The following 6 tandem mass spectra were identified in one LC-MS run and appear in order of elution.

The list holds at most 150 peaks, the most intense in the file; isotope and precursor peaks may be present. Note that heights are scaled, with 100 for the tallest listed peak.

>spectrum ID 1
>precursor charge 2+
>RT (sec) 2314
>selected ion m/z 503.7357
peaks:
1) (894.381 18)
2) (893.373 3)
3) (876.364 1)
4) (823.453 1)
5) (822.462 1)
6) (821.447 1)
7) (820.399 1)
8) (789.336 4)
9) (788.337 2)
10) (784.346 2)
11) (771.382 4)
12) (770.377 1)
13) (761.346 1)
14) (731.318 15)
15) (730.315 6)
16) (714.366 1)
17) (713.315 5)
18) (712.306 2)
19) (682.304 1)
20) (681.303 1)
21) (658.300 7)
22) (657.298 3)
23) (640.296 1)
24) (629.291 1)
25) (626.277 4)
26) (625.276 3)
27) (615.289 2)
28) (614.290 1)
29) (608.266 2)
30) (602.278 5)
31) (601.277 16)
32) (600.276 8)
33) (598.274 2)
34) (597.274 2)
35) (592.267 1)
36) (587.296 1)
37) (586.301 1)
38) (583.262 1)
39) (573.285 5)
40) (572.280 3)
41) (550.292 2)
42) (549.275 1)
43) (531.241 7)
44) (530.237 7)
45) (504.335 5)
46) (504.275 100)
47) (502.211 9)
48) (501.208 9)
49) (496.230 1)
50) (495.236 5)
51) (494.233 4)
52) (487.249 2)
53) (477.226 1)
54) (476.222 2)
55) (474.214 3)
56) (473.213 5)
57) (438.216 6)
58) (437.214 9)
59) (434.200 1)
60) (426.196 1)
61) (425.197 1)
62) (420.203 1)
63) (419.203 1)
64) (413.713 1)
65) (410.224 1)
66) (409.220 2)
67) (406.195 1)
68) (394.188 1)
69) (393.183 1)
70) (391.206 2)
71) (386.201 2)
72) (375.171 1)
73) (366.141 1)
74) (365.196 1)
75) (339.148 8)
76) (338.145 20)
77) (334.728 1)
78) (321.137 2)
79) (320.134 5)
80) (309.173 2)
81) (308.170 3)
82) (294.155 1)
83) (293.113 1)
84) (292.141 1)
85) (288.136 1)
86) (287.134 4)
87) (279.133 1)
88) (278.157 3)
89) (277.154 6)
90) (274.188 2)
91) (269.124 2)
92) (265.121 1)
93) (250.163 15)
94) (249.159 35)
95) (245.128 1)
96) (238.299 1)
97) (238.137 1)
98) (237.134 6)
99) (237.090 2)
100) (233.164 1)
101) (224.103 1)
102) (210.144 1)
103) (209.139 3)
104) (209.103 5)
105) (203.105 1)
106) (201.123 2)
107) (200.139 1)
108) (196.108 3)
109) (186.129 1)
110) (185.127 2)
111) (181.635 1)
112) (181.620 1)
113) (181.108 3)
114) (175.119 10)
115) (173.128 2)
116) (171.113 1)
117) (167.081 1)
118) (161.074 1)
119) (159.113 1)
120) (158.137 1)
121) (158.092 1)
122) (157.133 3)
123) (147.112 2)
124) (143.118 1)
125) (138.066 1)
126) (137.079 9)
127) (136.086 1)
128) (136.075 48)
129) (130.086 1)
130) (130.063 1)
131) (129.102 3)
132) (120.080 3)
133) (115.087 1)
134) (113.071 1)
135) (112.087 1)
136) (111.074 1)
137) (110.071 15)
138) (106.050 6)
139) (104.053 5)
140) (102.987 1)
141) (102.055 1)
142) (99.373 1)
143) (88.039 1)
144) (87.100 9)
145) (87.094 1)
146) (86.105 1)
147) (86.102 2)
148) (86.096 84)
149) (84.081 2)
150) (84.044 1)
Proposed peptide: IYEAHVGMS [90%]
Mods: none
Calculated monoisotopic mass: 1005.4590 Da
Backbone bonds with an ion: 7 of 8
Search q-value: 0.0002
Peaks accounted for:
imm E-H2O: 84.04
imm L/I: 86.10
y1-H2O: 88.04
imm E: 102.06
imm M: 104.05
y1: 106.05
imm H: 110.07
imm H+i: 111.07
imm Y: 136.08
imm Y+i: 137.08
internal AH-CO: 181.11
internal AH: 209.10
internal HV-CO: 209.14
internal HV-CO+i: 210.14
y2: 237.09
internal HV: 237.13
internal HV+i: 238.14
a2: 249.16
b2: 277.15
internal VGM: 288.14
y6-H2O(2+): 292.14
internal YE: 293.11
internal HVG: 294.16
internal AHV: 308.17
internal EAH-H2O: 320.13
internal EAH-H2O+i: 321.14
internal EAH: 338.15
internal EAH+i: 339.15
y4-H2O: 375.17
y4: 393.18
b3: 406.20
internal HVGM: 425.20
internal EAHV: 437.21
internal YEAH: 501.21
y5: 530.24
y6-H2O: 583.26
a5: 586.30
y6: 601.28
y6+i: 602.28
b5: 614.29
y7-H2O: 712.31
y7: 730.32
b7: 770.38
y8: 893.37

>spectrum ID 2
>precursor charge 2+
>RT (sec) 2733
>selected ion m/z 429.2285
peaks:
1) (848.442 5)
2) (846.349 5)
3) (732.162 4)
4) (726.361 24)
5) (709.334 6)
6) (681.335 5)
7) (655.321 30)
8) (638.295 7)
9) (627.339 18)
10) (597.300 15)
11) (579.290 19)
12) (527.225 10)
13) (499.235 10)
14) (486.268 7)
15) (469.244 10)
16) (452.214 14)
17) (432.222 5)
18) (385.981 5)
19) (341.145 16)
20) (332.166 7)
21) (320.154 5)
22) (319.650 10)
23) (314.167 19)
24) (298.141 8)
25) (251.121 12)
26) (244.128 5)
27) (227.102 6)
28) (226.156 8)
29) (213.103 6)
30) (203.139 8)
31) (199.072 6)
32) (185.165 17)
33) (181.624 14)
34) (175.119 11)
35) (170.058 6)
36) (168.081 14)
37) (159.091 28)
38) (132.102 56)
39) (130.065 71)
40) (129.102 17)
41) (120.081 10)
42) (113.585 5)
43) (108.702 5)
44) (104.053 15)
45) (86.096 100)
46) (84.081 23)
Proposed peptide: KPENWAL [90%]
Mods: none
Calculated monoisotopic mass: 856.4443 Da
Backbone bonds with an ion: 4 of 6
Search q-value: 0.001
Peaks accounted for:
imm K-NH3: 84.08
imm L/I: 86.10
y1: 132.10
imm W: 159.09
y2: 203.14
b2: 226.16
internal PE: 227.10
b5-NH3(2+): 319.65
b5-NH3(2+)+i: 320.15
internal PEN: 341.15
b4-NH3: 452.21
b4: 469.24
internal PENW: 527.23
b5-NH3: 638.30
b5: 655.32
b6-NH3: 709.33
b6: 726.36

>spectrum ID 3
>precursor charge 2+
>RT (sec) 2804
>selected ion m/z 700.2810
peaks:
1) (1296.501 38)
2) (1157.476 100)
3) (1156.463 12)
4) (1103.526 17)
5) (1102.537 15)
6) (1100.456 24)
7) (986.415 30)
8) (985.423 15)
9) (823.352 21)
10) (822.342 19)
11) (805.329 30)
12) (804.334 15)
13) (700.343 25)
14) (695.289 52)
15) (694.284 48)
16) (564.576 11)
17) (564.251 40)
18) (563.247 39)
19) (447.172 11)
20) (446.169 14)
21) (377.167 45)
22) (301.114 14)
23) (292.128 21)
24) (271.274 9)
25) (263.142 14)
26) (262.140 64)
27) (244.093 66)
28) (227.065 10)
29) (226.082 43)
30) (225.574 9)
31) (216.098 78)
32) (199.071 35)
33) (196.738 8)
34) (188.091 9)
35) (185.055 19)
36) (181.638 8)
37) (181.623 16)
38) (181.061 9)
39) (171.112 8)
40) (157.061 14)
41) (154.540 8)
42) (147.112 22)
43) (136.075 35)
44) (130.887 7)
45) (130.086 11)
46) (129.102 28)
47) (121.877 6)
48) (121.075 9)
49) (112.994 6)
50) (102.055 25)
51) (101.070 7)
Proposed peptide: NEGNYQMWDDK [99%]
Mods: none
Calculated monoisotopic mass: 1398.5510 Da
Backbone bonds with an ion: 9 of 10
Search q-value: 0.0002
Peaks accounted for:
imm Q: 101.07
imm E: 102.06
y1-H2O: 129.10
y1-NH3: 130.09
imm Y: 136.08
y1: 147.11
a2: 216.10
b2-H2O: 226.08
b2-NH3: 227.07
b2: 244.09
y2: 262.14
y2+i: 263.14
internal YQ: 292.13
b3: 301.11
y3: 377.17
y4: 563.25
y5: 694.28
y6-H2O: 804.33
y6-NH3: 805.33
y6: 822.34
y7: 985.42
y9: 1156.46

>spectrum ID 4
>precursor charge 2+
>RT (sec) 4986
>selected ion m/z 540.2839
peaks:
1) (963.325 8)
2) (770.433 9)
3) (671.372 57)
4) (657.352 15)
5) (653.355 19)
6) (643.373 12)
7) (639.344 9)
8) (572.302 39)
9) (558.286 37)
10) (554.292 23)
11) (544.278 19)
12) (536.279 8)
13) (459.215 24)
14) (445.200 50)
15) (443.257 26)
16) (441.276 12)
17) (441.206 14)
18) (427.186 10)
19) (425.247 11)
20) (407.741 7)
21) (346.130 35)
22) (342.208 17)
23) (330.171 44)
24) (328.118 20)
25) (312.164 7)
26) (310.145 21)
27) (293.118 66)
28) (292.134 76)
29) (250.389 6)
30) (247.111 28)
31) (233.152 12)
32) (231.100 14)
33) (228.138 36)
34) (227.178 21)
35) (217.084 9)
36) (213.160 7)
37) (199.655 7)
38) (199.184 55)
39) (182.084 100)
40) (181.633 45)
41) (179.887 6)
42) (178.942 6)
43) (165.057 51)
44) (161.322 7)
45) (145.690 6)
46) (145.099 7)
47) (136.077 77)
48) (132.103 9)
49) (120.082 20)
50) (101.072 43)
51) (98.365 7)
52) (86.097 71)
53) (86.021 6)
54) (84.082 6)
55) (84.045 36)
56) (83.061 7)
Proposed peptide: LLDTEVVQY [99%]
Mods: none
Calculated monoisotopic mass: 1078.5546 Da
Backbone bonds with an ion: 7 of 8
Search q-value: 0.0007
Protein's organism: Arabidopsis thaliana
Peaks accounted for:
imm E-H2O: 84.05
imm L/I: 86.10
imm Q: 101.07
imm Y: 136.08
y1: 182.08
a2: 199.18
internal DT: 217.08
b2: 227.18
internal VQ: 228.14
internal TE: 231.10
y2-H2O: 292.13
y2-NH3: 293.12
y2: 310.15
internal DTE-H2O: 328.12
internal LDT: 330.17
b3: 342.21
internal DTE: 346.13
b4-H2O: 425.25
b4: 443.26
internal DTEV: 445.20
internal LDTE: 459.22
b5-H2O: 554.29
b5: 572.30
a6: 643.37
b6-H2O: 653.36
b6: 671.37
b7: 770.43

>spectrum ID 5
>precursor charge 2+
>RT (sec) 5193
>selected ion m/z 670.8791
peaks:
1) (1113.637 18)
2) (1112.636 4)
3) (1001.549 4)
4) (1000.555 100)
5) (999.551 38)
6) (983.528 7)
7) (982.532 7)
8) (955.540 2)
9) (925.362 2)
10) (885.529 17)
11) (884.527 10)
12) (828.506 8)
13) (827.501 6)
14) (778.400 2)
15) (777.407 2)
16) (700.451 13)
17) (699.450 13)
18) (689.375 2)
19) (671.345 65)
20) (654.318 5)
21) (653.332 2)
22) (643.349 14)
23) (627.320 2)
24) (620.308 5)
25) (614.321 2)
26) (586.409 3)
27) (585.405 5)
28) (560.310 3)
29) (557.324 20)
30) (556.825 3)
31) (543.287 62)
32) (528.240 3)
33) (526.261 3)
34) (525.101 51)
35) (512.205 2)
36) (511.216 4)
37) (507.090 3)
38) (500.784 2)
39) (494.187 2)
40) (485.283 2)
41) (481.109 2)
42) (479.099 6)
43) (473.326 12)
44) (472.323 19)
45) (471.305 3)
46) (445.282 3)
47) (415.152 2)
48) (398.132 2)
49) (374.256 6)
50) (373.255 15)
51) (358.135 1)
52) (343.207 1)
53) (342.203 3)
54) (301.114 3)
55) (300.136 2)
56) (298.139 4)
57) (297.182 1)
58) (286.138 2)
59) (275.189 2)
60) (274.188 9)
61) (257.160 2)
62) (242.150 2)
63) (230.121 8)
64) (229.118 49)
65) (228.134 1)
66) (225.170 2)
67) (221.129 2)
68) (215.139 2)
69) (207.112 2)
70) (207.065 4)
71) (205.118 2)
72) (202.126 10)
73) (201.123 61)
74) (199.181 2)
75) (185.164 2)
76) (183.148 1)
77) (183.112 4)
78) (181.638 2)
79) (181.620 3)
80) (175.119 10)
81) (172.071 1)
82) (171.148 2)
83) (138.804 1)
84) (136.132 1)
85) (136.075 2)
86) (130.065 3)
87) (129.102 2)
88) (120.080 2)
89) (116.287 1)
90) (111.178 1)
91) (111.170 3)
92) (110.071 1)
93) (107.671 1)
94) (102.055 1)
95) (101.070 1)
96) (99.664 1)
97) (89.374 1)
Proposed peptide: DLLN(+0.98)GQNIVVVR [95%]
Mods: deamidation on N4
Calculated monoisotopic mass: 1339.7460 Da
Backbone bonds with an ion: 10 of 11
Peaks accounted for:
imm Q: 101.07
y1: 175.12
a2: 201.12
a2+i: 202.13
b2: 229.12
b2+i: 230.12
y2-NH3: 257.16
y2: 274.19
y2+i: 275.19
internal LN(+0.98)G: 286.14
internal N(+0.98)GQ: 301.11
b3: 342.20
b3+i: 343.21
y3: 373.26
y3+i: 374.26
y4: 472.32
y4+i: 473.33
y10(2+): 556.83
y5: 585.41
y5+i: 586.41
y6: 699.45
y7: 827.50
y8: 884.53
y9-NH3: 982.53
y9-NH3+i: 983.53
y9: 999.55
y10: 1112.64

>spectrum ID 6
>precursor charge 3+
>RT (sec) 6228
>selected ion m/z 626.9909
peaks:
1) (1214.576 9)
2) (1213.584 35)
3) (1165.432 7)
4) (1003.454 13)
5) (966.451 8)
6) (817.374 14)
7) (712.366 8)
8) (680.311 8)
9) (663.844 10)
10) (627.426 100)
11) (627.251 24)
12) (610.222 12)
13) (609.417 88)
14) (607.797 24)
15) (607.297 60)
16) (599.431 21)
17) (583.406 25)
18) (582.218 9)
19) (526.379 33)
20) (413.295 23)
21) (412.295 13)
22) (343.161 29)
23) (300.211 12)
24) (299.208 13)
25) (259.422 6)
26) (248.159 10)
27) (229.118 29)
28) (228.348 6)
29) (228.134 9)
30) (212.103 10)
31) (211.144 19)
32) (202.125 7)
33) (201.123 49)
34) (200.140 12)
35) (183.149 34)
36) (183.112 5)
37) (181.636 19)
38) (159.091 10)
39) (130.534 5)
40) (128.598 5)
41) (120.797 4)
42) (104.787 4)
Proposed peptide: DLNLPLPLWHSSEETK [99%]
Mods: none
Calculated monoisotopic mass: 1877.9523 Da
Backbone bonds with an ion: 9 of 15
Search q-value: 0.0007
Peaks accounted for:
imm W: 159.09
internal LP-CO: 183.15
internal LN-CO: 200.14
a2: 201.12
a2+i: 202.13
internal LP: 211.14
internal LN: 228.13
b2: 229.12
y2: 248.16
b3: 343.16
y10(2+): 607.30
y10(2+)+i: 607.80
y11(2+): 663.84
y6: 680.31
y12(2+): 712.37
y7: 817.37
y8: 1003.45
y10: 1213.58

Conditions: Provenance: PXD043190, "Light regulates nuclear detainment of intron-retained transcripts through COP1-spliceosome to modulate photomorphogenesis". In terms of species, the sample is from Arabidopsis thaliana. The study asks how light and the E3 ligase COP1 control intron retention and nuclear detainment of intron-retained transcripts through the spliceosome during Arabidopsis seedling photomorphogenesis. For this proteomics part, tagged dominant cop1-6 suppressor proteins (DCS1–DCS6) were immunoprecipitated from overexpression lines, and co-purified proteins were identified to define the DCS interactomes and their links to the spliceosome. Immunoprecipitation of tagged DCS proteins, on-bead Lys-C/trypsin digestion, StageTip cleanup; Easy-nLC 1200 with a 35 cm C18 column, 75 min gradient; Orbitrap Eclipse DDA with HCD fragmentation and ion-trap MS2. Sample details: genotype: DCS2 overexpression (YFP tag); treatment: immunoprecipitation bait DCS2 (YFP tag). Proteolysis was carried out with trypsin. Fragmentation = HCD.